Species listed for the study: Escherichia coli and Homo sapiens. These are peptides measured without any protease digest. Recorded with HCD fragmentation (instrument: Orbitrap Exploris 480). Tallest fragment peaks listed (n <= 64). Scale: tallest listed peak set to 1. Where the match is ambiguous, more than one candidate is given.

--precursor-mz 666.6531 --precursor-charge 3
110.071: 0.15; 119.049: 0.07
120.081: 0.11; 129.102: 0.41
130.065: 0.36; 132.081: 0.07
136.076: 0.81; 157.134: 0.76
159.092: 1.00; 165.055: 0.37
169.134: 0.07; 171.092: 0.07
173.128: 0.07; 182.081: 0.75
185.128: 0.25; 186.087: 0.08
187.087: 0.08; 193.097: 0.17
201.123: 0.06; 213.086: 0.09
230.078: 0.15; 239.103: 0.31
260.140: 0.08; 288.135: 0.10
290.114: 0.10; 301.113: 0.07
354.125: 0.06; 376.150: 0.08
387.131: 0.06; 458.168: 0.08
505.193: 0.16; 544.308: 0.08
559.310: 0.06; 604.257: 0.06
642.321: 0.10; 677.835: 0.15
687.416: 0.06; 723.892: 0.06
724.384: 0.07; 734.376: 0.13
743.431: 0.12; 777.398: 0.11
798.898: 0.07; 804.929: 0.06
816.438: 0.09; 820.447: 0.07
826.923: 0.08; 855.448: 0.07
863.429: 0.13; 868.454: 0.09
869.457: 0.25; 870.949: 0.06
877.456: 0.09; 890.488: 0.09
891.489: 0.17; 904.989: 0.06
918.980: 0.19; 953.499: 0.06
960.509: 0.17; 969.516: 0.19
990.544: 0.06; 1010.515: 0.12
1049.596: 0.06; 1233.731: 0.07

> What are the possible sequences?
{"GSQEELASWGHEYVRHL": 0.99}

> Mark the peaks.
| m/z | ion |
|---|---|
| 816.438 | y6+ |
| 953.499 | y7+ |
| 1010.515 | y8+ |
| 642.321 | y10++ |
| 677.835 | y11++ |
| 734.376 | y12++ |
| 798.898 | y13++ |
| 863.429 | y14++ |
| 110.071 | imm(H) |
| 136.076 | imm(Y) |
| 159.092 | imm(W) |

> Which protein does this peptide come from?
26S proteasome non-ATPase regulatory subunit 2 (PSMD2, Q13200, Homo sapiens), residues 146 to 162.

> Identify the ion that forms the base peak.
The peak at m/z 159.092 comes from imm(W), that is, the immonium ion of tryptophan.

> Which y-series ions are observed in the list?
y6, y7, y8, y10, y11, y12, y13 and y14.

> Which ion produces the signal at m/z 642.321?
Ion: y10++. m/z: 642.321. Corresponds to the last 10 residues (SWGHEYVRHL), charge 2+.